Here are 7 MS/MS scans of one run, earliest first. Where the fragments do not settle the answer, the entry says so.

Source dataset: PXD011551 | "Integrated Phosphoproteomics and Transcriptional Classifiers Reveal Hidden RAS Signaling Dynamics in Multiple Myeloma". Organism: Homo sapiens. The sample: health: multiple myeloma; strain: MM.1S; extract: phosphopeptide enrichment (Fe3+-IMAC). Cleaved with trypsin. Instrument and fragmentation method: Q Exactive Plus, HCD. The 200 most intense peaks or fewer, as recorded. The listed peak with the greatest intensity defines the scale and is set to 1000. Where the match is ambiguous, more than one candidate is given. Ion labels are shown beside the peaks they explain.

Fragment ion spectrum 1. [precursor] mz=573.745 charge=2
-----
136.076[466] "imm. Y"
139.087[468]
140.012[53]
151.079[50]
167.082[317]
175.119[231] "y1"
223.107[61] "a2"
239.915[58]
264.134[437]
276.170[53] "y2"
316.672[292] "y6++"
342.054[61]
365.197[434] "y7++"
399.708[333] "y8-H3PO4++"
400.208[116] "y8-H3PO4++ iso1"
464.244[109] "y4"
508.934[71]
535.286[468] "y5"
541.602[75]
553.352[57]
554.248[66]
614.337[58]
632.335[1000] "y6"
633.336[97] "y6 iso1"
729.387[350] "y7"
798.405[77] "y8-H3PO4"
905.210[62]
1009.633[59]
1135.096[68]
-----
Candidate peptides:
1. YSS(+79.97)PPASTTR 98%
Chemical formula: C45H72N13O20P
Intensity explained: 68%
Backbone bonds with an ion: 6 of 9
Taxon: Homo sapiens

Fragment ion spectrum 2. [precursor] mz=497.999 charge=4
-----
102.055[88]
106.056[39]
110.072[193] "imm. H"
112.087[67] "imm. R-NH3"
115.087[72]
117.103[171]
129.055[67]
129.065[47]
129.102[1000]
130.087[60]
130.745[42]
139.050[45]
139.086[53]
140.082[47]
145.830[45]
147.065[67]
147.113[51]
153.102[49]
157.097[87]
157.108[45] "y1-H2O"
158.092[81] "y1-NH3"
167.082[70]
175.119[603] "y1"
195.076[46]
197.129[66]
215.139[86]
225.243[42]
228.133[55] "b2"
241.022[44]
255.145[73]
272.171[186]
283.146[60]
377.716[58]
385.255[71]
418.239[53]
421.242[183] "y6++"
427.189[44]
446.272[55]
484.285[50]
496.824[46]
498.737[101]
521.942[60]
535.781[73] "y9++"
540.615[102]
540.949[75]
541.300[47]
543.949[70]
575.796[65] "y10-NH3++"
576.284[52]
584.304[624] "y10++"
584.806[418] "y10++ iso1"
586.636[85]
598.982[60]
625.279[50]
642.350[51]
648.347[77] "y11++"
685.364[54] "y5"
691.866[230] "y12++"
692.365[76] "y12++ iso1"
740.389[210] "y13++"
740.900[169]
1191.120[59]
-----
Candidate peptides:
1. VQTT(+79.97)PSKPGGDRYIPHR 70%
2. VQT(+79.97)TPSKPGGDRYIPHR 25%
Taxon: Homo sapiens

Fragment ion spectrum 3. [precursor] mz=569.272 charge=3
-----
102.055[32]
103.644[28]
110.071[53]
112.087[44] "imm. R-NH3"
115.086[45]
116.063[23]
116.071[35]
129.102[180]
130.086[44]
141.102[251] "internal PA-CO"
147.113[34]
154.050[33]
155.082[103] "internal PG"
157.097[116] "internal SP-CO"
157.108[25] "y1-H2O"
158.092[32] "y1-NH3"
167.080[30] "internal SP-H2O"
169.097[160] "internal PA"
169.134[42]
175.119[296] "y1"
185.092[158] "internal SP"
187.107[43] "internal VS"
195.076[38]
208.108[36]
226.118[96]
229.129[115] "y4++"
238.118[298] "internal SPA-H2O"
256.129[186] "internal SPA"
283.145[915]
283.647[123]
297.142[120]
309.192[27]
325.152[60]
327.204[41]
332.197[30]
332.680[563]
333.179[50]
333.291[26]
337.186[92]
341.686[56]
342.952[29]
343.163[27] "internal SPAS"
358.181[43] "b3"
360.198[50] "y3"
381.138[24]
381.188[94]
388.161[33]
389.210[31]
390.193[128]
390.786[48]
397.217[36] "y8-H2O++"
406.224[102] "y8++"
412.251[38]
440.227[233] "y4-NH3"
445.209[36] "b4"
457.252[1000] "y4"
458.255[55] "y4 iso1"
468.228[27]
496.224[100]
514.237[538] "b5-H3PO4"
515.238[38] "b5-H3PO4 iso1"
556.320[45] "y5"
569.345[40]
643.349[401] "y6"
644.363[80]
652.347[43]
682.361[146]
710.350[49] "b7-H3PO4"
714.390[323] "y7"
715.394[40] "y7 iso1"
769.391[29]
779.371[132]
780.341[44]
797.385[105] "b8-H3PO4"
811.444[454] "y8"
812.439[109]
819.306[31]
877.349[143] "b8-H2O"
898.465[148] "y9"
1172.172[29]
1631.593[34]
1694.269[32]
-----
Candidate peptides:
1. RNSSS(+79.97)PVSPASVPGQR 95%
Chemical formula: C66H113N24O27P
Intensity explained: 58%
Backbone bonds with an ion: 10 of 15
Taxon: Homo sapiens

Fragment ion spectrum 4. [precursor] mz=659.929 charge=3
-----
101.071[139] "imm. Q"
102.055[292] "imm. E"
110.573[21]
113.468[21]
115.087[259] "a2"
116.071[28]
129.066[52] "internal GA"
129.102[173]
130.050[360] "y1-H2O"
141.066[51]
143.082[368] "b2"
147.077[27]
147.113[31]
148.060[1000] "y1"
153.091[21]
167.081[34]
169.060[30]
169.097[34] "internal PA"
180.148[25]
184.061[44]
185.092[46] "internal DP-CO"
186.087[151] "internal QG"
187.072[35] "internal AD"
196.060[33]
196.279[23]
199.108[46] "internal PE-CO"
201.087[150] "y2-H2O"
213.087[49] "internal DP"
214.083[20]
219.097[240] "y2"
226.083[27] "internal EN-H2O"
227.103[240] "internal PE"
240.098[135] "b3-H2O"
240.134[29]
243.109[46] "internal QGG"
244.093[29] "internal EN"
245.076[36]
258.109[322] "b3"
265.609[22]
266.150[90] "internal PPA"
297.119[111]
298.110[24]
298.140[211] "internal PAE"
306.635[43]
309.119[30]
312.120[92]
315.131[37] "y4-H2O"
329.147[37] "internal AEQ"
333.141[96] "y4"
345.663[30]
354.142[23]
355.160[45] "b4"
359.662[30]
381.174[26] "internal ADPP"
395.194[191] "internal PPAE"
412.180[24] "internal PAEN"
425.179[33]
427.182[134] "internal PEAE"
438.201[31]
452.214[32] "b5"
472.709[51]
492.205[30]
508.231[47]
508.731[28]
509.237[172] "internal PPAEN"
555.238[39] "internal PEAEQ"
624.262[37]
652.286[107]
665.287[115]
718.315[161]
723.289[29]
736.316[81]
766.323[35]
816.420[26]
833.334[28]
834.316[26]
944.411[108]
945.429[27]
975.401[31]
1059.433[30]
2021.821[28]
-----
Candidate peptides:
1. AADPPAENSS(+79.97)APEAEQGGAE 75%
2. AADPPAENS(+79.97)SAPEAEQGGAE 15%
Taxon: Homo sapiens

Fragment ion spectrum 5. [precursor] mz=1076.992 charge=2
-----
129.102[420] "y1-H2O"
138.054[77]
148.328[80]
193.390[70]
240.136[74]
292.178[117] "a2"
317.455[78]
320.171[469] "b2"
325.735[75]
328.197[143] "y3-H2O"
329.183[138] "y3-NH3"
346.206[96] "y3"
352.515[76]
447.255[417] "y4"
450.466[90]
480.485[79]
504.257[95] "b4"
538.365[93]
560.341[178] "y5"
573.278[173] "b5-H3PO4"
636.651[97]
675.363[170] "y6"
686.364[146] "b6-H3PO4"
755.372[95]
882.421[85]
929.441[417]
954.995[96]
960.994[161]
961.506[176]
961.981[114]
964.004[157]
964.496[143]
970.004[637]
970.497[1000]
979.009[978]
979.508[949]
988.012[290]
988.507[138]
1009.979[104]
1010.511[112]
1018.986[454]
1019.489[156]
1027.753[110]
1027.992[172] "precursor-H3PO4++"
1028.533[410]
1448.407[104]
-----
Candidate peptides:
1. RYPSS(+79.97)ISS(+79.97)SPQKDLTQAK 25%
2. RYPSS(+79.97)IS(+79.97)SSPQKDLTQAK 25%
3. RYPSS(+79.97)ISSS(+79.97)PQKDLTQAK 20%
4. another sequence or form 30%

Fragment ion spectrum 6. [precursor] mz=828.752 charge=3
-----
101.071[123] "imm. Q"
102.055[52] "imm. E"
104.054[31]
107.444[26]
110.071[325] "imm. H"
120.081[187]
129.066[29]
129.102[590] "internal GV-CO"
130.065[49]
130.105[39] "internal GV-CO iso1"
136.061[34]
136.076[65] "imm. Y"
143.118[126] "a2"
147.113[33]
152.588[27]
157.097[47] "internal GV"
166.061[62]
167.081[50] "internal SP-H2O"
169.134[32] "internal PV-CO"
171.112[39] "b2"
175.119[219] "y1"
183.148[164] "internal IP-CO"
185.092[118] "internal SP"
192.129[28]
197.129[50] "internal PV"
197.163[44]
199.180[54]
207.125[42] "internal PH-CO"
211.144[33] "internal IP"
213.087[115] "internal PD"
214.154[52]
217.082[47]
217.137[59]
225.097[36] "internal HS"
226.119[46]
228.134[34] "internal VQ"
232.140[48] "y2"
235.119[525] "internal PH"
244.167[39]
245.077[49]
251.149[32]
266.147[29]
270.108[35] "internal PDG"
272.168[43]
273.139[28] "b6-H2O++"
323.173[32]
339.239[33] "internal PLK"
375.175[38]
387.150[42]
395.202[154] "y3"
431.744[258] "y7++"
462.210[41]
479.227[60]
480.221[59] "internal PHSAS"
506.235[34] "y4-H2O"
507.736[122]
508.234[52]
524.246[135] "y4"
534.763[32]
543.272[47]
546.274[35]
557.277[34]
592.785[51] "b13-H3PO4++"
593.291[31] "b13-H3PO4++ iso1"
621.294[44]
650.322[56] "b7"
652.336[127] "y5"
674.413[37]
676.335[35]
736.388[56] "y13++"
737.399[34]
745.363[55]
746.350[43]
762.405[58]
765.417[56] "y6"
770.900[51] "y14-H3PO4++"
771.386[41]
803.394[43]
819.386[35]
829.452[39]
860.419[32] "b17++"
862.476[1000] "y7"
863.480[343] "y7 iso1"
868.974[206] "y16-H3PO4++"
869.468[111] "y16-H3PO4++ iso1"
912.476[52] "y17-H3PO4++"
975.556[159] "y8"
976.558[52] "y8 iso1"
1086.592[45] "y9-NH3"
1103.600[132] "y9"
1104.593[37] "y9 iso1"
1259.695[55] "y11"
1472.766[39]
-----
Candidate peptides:
1. GIPHSASPVS(+79.97)PDGVQIPLKEYGR 99%
Chemical formula: C107H171N30O36P
Intensity explained: 75%
Backbone bonds with an ion: 13 of 22
Taxon: Homo sapiens

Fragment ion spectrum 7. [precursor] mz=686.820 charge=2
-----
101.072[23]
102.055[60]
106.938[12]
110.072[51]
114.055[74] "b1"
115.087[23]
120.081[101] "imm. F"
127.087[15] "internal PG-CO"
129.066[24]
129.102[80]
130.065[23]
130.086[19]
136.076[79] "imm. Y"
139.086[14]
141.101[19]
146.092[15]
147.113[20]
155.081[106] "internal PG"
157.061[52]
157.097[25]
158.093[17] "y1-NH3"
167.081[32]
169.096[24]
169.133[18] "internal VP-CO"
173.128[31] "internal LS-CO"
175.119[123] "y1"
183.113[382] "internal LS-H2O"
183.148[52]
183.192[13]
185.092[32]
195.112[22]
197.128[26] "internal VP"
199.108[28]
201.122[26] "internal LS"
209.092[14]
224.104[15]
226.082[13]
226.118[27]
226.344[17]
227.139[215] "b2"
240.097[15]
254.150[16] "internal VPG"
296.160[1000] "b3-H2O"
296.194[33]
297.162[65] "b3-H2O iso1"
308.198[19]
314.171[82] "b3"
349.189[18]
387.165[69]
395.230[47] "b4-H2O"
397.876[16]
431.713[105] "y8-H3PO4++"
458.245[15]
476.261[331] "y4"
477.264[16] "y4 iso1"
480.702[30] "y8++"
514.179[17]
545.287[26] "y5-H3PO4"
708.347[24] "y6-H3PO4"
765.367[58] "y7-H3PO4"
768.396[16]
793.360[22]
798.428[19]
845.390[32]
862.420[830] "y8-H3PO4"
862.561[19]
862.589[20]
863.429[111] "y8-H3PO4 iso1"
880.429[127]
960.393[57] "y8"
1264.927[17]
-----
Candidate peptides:
1. (+42.01)-ALSVPGYS(+79.97)PGFR 99%
Chemical formula: C60H90N15O20P
Intensity explained: 77%
Backbone bonds with an ion: 6 of 11
Taxon: Homo sapiens